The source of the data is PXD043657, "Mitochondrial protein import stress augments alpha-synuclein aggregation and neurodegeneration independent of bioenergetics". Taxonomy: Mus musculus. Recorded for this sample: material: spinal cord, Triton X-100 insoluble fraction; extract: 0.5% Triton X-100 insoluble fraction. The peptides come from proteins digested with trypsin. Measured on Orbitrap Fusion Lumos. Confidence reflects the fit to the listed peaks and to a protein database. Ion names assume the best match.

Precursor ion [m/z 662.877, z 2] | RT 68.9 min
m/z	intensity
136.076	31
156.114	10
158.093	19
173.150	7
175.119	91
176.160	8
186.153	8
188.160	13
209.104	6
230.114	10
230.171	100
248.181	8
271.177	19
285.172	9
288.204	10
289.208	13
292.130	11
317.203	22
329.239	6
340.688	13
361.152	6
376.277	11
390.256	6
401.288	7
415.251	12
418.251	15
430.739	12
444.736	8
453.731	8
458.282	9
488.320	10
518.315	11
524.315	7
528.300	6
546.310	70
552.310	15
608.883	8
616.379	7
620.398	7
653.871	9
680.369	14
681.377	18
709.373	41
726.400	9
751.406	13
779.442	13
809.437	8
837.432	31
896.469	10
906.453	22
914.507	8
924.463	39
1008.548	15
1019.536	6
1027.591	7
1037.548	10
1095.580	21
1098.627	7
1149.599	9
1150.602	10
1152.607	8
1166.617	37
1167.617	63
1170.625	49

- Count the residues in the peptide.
  Its length is 9 residues.

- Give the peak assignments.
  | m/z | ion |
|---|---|
| 175.119 | y1 |
| 288.204 | y2 |
| 401.288 | y3 |
| 488.320 | y4 |
| 616.379 | y5 |
| 779.442 | y6 |
| 1008.548 | y8 |
| 317.203 | b1 |
| 418.251 | b2 |
| 546.310 | b3 |
| 709.373 | b4 |
| 837.432 | b5 |
| 924.463 | b6 |
| 1037.548 | b7 |
| 158.093 | y1-NH3 |
| 271.177 | y2-NH3 |
| 528.300 | b3-H2O |
| 906.453 | b6-H2O |
| 1019.536 | b7-H2O |
| 289.208 | a1 |
| 390.256 | a2 |
| 518.315 | a3 |
| 681.377 | a4 |
| 809.437 | a5 |
| 896.469 | a6 |
| 653.871 | precursor-H2O++ |
| 230.114 | TQ internal |
| 292.130 | QY internal |
| 136.076 | Imm-Y |
| 230.171 | cleaved tag |

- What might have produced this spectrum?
  [TMT6plex]-STQYQSLLR [0.99]